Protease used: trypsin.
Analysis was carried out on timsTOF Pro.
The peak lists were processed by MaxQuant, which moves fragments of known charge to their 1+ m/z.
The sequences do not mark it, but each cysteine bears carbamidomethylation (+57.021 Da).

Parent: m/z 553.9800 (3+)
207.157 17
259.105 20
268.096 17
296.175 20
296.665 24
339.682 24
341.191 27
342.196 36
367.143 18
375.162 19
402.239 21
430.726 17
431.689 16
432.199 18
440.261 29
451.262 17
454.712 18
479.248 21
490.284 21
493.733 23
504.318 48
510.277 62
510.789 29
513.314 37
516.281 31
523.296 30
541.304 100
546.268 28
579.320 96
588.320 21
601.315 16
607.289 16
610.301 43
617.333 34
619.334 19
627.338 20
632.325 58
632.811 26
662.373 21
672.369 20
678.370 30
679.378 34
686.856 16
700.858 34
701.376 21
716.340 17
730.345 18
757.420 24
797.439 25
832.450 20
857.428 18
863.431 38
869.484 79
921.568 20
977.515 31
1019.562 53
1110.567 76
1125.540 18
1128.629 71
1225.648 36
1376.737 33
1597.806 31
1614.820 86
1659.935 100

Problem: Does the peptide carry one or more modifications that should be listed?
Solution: No, there is none to report.

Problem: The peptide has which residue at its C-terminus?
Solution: K = lysine.

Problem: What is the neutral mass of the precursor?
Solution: 1658.918 Da, which is the difference m/z − 1.00728 multiplied by 3.

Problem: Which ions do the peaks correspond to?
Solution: b6(2+) = 339.682, b3 = 341.191, b4 = 440.261, internal VTHL = 451.262, y4 = 504.318, b9(2+) = 510.277, a5 = 513.314, b5-18 = 523.296, b5 = 541.304, b11(2+) = 627.338, b6 = 678.370, b13(2+) = 757.420, y7 = 869.484, b9 = 1019.562, p = 1659.935

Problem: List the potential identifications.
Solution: RPSVTHLLDHPFIK - very high

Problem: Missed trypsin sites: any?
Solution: There are none.

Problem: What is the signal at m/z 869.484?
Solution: The ion observed at m/z 869.484 is y7. It represents the last 7 residues (LDHPFIK), charge 1+.